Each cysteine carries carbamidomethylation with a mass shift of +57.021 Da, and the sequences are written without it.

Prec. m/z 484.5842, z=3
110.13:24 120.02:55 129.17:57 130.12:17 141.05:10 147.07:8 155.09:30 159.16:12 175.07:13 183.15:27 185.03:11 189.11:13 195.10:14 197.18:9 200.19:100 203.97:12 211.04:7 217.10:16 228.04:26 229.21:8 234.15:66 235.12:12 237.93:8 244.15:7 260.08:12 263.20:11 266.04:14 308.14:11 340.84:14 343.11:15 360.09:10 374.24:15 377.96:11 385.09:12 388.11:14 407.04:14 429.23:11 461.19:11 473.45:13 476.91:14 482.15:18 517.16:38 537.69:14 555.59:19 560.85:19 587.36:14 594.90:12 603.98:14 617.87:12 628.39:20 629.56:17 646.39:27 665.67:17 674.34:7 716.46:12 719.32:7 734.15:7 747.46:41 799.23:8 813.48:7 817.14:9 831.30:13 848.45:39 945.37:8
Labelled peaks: 147.07 y1 +K, 260.08 y2 +L, 388.11 y3 +K, 517.16 y4 +E, 646.39 y5 +E, 747.46 y6 +T, 374.24 y6²⁺, 848.45 y7 +T, 482.15 y8²⁺ +D, 555.59 y9²⁺ +F, 228.04 b2 +NL, 129.17 y1-H2O, 628.39 y5-H2O, 945.37 y8-H2O, 211.04 b2-NH3, 200.19 a2, 120.02 imm(F)
Assignment: NLNFDTTEEKLK
Reliability: 99%
Also possible: -
Modified residues: none | Molecular formula: C63H102N16O23 | Calculated mass: 1450.7304 Da | Precursor error: +0.3 ppm | Precursor neutral mass: 1450.731 Da

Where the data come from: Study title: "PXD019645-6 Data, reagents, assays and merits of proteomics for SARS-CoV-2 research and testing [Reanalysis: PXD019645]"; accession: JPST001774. The proteins were cleaved with trypsin. Instrument = Orbitrap Fusion Lumos. Fragments were measured at unit resolution, so match them within 0.5 m/z.